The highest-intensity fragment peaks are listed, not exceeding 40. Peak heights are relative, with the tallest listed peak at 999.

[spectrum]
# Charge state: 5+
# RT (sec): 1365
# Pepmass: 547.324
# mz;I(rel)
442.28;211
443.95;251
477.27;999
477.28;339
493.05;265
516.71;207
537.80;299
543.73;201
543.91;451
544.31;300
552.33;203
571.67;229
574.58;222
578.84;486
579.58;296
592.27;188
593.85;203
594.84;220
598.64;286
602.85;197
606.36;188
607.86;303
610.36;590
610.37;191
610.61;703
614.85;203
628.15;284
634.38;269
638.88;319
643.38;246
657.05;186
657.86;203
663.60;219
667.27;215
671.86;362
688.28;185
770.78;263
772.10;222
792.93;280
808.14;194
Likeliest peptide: IPRRAPFDLFENKKKKNNIKLY
Reliability: 0.60
Peak identities: b8^2+ at 477.27, parent-NH3^5+ at 543.91, b16^3+ at 657.05, b11^2+ at 671.86, b19^3+ at 770.78, b13^2+ at 792.93

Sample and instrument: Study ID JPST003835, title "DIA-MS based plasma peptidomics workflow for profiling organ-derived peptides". organism=Mus musculus. Sample conditions: material: liver; extract: endogenous peptide extract. The peptides were not produced by a protease digestion step. Which instrument? timsTOF HT.